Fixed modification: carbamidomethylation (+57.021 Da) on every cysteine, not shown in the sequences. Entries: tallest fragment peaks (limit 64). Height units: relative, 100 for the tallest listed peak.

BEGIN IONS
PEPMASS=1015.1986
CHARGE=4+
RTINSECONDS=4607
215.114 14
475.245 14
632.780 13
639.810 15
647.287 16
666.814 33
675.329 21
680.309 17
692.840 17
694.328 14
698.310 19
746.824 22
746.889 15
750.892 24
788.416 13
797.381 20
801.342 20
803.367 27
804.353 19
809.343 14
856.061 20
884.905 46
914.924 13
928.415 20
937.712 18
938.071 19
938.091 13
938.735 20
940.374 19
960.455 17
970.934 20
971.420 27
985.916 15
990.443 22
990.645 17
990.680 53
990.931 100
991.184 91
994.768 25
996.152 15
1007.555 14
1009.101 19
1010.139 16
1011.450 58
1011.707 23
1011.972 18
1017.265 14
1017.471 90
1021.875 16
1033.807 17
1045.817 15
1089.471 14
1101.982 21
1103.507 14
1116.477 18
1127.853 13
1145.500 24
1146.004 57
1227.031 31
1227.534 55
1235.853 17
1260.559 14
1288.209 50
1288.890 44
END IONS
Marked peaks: -
Hits: no reliable match
Observed mass: 4056.765 Da

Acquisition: The specimen is from Adineta vaga. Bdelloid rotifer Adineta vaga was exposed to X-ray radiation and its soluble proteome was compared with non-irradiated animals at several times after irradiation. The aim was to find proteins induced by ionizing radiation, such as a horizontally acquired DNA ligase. Recorded for this sample: material: whole animal soluble protein extract. Peptides were produced with trypsin as the protease. Note that the instrument was timsTOF Pro.